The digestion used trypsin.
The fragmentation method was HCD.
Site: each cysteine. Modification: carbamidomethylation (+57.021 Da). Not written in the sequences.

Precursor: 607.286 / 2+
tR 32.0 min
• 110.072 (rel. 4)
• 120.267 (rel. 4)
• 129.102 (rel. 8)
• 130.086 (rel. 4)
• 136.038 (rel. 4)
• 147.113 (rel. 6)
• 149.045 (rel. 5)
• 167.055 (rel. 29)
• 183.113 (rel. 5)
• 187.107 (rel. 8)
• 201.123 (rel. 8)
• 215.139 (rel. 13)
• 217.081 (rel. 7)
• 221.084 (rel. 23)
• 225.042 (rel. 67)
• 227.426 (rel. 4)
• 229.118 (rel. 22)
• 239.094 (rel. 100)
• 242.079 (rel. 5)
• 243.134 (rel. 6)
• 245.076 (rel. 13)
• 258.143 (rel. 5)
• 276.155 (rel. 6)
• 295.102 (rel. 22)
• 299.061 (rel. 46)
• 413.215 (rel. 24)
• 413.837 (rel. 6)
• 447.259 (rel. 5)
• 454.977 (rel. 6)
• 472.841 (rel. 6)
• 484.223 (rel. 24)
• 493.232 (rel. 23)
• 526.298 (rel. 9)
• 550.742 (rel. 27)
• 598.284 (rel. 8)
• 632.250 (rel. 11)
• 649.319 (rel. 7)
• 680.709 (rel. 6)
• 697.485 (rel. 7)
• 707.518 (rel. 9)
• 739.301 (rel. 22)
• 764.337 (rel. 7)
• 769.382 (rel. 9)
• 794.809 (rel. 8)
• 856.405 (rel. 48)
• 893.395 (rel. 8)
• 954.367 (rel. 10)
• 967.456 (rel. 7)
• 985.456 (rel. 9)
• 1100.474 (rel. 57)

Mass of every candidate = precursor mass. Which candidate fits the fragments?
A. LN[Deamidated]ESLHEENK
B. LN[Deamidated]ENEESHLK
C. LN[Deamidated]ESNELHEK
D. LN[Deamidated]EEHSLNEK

C = LN[Deamidated]ESNELHEK. Looking at matched b and y ions, we get 8 for A, 8 for B, 11 for C and 8 for D.

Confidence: almost certain, 99%
Ion assignments:
  147.113 y1
  276.155 y2
  413.215 y3
  526.298 y4
  769.382 y6
  856.405 y7
  985.456 y8
  493.232 y8++
  1100.474 y9
  550.742 y9++
  229.118 b2
  129.102 y1-H2O
  130.086 y1-NH3
  258.143 y2-H2O
  967.456 y8-H2O
  484.223 y8-H2O++
  201.123 a2
  598.284 parent-H2O++
  110.072 H immonium